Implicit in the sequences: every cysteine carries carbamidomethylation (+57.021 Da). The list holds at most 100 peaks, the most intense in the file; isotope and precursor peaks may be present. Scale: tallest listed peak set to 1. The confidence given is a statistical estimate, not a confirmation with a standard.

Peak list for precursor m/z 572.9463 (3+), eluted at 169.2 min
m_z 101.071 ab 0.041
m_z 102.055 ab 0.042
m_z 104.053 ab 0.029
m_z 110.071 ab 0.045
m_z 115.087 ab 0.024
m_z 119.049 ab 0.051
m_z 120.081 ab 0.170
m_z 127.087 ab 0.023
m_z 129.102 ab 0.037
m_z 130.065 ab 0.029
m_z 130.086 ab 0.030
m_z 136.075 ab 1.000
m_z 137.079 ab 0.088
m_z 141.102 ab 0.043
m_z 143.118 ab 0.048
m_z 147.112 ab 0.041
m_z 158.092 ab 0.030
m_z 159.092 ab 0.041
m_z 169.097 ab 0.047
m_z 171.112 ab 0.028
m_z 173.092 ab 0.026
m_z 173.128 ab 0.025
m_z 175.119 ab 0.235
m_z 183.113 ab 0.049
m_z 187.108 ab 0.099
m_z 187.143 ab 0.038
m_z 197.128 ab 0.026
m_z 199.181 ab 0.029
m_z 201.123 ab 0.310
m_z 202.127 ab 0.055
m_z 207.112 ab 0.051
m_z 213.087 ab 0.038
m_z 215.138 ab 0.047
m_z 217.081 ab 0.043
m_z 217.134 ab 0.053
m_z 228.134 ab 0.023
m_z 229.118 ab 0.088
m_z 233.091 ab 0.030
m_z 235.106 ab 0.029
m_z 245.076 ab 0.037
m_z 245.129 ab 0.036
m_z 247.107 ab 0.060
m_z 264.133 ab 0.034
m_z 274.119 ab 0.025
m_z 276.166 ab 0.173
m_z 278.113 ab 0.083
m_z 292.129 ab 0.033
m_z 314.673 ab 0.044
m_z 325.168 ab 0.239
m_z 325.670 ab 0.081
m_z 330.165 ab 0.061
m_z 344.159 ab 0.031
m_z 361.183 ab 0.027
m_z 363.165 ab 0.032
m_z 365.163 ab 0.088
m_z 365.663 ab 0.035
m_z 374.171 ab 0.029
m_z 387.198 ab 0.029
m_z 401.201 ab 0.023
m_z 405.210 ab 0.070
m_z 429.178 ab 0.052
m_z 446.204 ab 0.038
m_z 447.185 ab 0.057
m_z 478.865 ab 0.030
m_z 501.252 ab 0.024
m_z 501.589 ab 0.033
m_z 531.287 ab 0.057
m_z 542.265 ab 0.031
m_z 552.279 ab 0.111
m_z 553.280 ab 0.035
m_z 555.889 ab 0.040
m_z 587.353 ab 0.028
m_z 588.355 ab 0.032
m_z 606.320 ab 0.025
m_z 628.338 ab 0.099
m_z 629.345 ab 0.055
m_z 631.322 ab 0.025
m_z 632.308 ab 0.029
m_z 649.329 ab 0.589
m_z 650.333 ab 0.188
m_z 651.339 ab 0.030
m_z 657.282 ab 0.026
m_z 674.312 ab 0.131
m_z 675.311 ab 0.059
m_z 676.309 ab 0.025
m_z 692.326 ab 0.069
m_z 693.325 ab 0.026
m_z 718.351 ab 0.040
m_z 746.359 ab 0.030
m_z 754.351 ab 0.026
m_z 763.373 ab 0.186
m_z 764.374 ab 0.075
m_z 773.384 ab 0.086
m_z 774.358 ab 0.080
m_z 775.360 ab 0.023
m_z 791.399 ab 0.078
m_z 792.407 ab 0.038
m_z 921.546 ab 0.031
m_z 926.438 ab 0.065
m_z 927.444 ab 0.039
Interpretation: QYATLDVYNPFETR
Confidence: 0.99
Modifications: none
Molecular formula: C78H113N19O25
Precursor error: +0.9 ppm
Cleavages seen: 10 of 13
Organism: Homo sapiens
Peak identities: [(101.07, "a1"), (102.06, "imm(E)"), (120.08, "imm(F)"), (136.08, "imm(Y)"), (137.08, "imm(Y) isotope"), (158.09, "y1-NH3"), (173.09, "internal AT"), (175.12, "y1"), (187.14, "internal TL-CO"), (197.13, "internal TL-H2O"), (201.12, "internal LD-CO"), (202.13, "internal LD-CO isotope"), (207.11, "internal YA-CO"), (215.14, "internal TL"), (217.13, "internal PF-CO"), (229.12, "internal LD"), (235.11, "internal YA"), (245.13, "internal PF"), (264.13, "a2"), (274.12, "b2-H2O"), (276.17, "y2"), (278.11, "internal YN"), (292.13, "b2"), (325.17, "y5++"), (325.67, "y5++ isotope"), (330.17, "internal TLD"), (363.17, "b3"), (374.17, "internal PFE"), (387.20, "y3-H2O"), (401.20, "internal ATLD"), (405.21, "y3"), (446.20, "b4-H2O"), (447.19, "b4-NH3"), (552.28, "y4"), (553.28, "y4 isotope"), (631.32, "y5-H2O"), (632.31, "y5-NH3"), (649.33, "y5"), (650.33, "y5 isotope"), (651.34, "y5 2nd isotope"), (674.31, "b6-H2O"), (675.31, "b6-H2O isotope"), (676.31, "b6-H2O 2nd isotope"), (692.33, "b6"), (693.33, "b6 isotope"), (763.37, "y6"), (764.37, "y6 isotope"), (773.38, "b7-H2O"), (774.36, "b7-NH3"), (775.36, "b7-NH3 isotope"), (791.40, "b7"), (792.41, "b7 isotope"), (926.44, "y7"), (927.44, "y7 isotope")]

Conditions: The analysed material came from Homo sapiens. Sample details: material: colorectal tissue, microdissected cells (FFPE); clinical group: adenoma. The peptides come from proteins digested with trypsin. Tandem mass spectra were obtained by HCD.